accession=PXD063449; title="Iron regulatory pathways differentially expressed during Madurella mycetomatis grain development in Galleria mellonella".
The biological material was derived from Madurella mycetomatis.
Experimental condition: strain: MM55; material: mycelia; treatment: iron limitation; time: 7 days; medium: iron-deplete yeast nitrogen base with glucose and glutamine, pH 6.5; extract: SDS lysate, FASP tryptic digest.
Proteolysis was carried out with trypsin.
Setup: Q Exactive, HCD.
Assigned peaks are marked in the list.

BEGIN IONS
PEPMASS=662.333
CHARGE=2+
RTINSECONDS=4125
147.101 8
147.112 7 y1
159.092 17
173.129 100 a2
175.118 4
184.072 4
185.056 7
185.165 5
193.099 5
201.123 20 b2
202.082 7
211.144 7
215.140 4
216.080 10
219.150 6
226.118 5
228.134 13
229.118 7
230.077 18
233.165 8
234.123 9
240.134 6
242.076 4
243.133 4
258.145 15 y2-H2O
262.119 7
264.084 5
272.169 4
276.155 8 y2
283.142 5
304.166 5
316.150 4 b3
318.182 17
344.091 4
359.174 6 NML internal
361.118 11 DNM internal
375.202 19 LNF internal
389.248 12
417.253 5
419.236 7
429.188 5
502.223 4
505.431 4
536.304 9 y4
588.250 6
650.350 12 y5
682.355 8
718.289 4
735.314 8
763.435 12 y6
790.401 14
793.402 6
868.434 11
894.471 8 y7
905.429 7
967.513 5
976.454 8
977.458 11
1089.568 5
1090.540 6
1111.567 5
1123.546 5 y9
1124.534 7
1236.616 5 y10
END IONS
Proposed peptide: SIDNMLNFIEK (prob. 99%)
Mods: none
Elemental formula: C58H94N14O19S
Bond coverage: 9 of 10
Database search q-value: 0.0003
Species: Madurella mycetomatis